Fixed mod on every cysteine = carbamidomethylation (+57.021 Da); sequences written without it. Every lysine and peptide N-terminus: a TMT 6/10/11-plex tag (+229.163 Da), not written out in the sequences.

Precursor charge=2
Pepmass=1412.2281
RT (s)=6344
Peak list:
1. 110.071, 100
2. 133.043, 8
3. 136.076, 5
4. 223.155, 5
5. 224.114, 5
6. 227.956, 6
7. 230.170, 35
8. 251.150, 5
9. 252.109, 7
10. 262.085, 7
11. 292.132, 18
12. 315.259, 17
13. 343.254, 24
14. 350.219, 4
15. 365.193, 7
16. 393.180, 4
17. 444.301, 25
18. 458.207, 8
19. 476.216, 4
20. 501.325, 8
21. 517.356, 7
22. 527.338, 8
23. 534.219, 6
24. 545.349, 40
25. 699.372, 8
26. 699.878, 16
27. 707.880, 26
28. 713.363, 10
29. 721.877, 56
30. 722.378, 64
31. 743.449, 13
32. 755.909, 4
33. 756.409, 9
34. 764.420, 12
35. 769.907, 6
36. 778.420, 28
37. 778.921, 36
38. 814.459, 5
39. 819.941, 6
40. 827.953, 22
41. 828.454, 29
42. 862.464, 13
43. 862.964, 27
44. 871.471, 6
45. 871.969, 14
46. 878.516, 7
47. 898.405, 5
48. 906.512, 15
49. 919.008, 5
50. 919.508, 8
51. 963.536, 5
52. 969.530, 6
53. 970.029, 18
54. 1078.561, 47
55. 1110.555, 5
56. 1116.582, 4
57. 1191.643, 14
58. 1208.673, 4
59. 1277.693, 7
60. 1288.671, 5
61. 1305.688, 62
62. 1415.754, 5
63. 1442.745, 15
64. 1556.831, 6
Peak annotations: y(2) +CL at 292.132, y(3) +T at 393.180, b(1) +L at 343.254, b(2) +T at 444.301, b(3) +T at 545.349, b(5) +PT at 743.449, b(6) +Y at 906.512, b(7) +G at 963.536, b(8) +D at 1078.561, b(9) +L at 1191.643, b(10) +N at 1305.688, b(11) +H at 1442.745, b(12)^2 +L at 778.420, b(13)^2 +V at 827.953, b(14)^2 +S at 871.471, y(4)-18 at 476.216, b(3)-18 at 527.338, b(10)-17 at 1288.671, b(12)-17^2 at 769.907, b(14)-18^2 at 862.464, b(15)-18^2 at 919.008, b(16)-18^2 at 969.530, b(16)-17^2 at 970.029, a(1) at 315.259, a(3) at 517.356, a(6) at 878.516, a(10) at 1277.693, internal HL-28 at 223.155, internal NH-28 at 224.114, internal HL at 251.150, internal NH at 252.109, internal TC at 262.085, internal HLV at 350.219, internal LNH at 365.193, internal PTYGD at 534.219, imm(H) at 110.071, imm(C(cam)) at 133.043, imm(Y) at 136.076, intact tag at 230.170, b(12)^2 M+1 at 778.921, b(13)^2 M+1 at 828.454, b(14)-18^2 M+1 at 862.964, b(15)-18^2 M+1 at 919.508
Matches:
- LTTPTYGDLNHLVSLTMSGVTTCL - 99%
Modifications: only the fixed ones
Error: +0.7 ppm
Bonds covered: 15 of 23
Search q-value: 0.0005
Termini: one end was not made by the enzyme

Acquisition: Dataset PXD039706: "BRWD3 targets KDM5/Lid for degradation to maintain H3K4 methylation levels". The sample was taken from Drosophila melanogaster. The sample: material: embryos; time: 18-24 h after egg laying; extract: anti-HA immunoprecipitation; mixed conditions: BRWD3-HA IP and Oregon-R control IP, 3 replicates each. For digestion, trypsin was used. Fragmentation by HCD; spectra measured on Orbitrap Fusion.